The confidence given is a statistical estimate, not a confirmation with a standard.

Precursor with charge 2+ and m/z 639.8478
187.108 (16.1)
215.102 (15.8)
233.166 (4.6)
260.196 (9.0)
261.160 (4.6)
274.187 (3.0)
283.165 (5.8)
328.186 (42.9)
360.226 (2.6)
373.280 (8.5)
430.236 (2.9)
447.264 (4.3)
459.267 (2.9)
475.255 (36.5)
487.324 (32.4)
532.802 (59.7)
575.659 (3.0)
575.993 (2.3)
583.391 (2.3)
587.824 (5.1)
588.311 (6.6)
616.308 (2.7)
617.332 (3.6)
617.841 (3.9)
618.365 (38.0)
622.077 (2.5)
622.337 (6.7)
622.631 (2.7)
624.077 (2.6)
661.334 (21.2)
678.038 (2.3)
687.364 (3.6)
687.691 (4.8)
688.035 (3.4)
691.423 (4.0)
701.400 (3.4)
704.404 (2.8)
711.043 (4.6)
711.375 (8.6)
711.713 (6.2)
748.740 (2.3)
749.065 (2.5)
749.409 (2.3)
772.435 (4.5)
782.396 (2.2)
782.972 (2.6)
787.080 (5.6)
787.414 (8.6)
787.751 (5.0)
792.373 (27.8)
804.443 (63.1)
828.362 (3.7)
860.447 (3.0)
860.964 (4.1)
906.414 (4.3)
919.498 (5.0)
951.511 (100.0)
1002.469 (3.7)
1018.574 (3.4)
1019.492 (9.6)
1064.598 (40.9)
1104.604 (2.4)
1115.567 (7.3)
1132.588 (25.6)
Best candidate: DVIFWMNLLK
Est. probability: 99%
Modified residues: none | Elemental formula: C62H95N13O14S | Calculated monoisotopic mass: 1277.6842 Da | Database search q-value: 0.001 | Residues the ladder does not order: D1-V2
Ion assignments: 187.11: a2; 215.10: b2; 233.17: IF-CO internal; 260.20: y2; 261.16: IF internal; 328.19: b3; 360.23: VIF internal; 373.28: y3; 475.26: b4; 487.32: y4; 532.80: y8++; 618.37: y5; 661.33: b5; 787.41: y6-NH3; 792.37: b6; 804.44: y6; 906.41: b7; 951.51: y7; 1002.47: b8-NH3; 1019.49: b8; 1064.60: y8; 1115.57: b9-NH3; 1132.59: b9

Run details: The protease here was trypsin. The fragmentation method was CID, and the measurements were made on LTQ Orbitrap Velos.